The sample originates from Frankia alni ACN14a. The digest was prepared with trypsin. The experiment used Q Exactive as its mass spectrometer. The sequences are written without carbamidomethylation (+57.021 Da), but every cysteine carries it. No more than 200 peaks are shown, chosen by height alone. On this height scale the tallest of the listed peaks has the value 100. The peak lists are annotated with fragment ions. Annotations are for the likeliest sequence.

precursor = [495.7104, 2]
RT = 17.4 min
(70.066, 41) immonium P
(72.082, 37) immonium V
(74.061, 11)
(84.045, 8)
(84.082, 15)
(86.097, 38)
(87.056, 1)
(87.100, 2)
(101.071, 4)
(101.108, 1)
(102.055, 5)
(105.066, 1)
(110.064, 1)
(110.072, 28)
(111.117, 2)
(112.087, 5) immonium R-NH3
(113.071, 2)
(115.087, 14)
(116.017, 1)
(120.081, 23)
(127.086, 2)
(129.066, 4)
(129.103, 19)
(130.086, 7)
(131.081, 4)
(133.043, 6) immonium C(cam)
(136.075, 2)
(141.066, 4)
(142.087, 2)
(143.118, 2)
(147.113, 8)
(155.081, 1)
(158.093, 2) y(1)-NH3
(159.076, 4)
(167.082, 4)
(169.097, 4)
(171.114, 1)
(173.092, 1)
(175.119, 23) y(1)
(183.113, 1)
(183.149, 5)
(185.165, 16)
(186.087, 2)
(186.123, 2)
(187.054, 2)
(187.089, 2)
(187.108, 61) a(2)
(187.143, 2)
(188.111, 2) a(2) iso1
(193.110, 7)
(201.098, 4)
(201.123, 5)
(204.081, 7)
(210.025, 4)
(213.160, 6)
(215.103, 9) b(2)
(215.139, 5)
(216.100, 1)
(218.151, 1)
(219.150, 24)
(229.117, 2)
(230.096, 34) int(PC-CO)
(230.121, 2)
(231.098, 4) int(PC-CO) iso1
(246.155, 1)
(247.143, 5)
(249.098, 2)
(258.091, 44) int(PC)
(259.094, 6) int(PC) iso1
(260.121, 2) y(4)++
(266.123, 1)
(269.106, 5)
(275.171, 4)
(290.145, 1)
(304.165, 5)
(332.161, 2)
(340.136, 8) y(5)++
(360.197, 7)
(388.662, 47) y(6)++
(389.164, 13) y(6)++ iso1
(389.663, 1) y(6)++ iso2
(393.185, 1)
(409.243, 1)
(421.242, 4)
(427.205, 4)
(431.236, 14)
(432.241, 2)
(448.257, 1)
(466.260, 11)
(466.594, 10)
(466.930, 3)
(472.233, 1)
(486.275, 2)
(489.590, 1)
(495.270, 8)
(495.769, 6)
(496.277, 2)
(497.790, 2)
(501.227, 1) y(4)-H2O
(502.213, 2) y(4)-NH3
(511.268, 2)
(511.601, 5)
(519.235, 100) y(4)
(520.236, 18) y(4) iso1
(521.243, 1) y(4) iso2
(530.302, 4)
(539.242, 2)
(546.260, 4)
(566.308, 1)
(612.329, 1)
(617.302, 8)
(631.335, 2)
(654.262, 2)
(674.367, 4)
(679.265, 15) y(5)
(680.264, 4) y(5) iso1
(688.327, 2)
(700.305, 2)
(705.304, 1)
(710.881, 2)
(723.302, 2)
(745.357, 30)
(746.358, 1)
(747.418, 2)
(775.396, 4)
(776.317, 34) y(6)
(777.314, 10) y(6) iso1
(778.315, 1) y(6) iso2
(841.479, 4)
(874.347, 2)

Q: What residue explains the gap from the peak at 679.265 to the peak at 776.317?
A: The gap is 97.052, which matches proline (P), residue mass 97.053.

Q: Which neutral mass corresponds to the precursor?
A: 989.406 Da, found by subtracting 1.00728 from the m/z and multiplying the difference by 2.

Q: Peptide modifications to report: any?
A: Nope.

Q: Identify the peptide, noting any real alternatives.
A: DVPCPSCR
Confidence in the match: very likely, 90%
Probably mixed in: FVGAAGEANR (2+), giving 247.143 b(2), 304.165 b(3), 360.197 y(3), 546.260 y(5), 617.302 y(6), 745.357 y(8)